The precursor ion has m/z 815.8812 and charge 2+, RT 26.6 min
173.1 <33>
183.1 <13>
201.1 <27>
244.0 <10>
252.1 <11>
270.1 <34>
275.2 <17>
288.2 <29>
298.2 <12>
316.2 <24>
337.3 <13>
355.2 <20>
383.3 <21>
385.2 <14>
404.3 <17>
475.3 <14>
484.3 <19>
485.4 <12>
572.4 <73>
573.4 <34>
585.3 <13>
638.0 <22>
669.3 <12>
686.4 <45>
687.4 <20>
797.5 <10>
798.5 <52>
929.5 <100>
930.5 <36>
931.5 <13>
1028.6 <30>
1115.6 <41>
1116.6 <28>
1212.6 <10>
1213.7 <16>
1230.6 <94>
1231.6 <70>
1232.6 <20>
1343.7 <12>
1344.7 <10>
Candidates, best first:
  EASIDSVNENPAEGAK	secure
PTMs: none
Molecular formula: C66H107N19O29
Theoretical neutral mass: 1629.7482 Da
Error: -0.2 ppm
Explained intensity: 78%
Bond coverage: 11 of 15
Order taken from the database: E1-A2, N8-E9, G14-K16
Fragment matches:
173.1 <33> a2
183.1 <13> b2-H2O
201.1 <27> b2
244.0 <10> ?
252.1 <11> ?
270.1 <34> b3-H2O
275.2 <17> y3
288.2 <29> b3
298.2 <12> ?
316.2 <24> ?
337.3 <13> ?
355.2 <20> ?
383.3 <21> b4-H2O
385.2 <14> ?
404.3 <17> y4
475.3 <14> y5
484.3 <19> ?
485.4 <12> ?
572.4 <73> y6
573.4 <34> y6 13C
585.3 <13> b6-H2O
638.0 <22> ?
669.3 <12> y7-NH3
686.4 <45> y7
687.4 <20> y7 13C
797.5 <10> y8-H2O
798.5 <52> ?
929.5 <100> y9
930.5 <36> y9 13C
931.5 <13> ?
1028.6 <30> y10
1115.6 <41> y11
1116.6 <28> y11 13C
1212.6 <10> y12-H2O
1213.7 <16> y12-NH3
1230.6 <94> y12
1231.6 <70> y12 13C
1232.6 <20> ?
1343.7 <12> y13
1344.7 <10> y13 13C

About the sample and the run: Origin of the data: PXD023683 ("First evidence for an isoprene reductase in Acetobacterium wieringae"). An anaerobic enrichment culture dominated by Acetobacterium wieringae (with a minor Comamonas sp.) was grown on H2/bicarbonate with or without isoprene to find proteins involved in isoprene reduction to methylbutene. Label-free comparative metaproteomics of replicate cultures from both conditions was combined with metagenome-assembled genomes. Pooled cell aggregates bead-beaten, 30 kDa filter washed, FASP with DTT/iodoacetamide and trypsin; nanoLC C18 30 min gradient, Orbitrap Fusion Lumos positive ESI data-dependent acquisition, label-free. Conditions of this sample: organism: enrichment culture (Acetobacterium wieringae and Comamonas sp.); material: cells; medium: H2/bicarbonate minimal medium; treatment: isoprene; time: 10 days. Proteolysis: trypsin. Instrument: Orbitrap Fusion Lumos, HCD. Fragment tolerance: 0.5 m/z.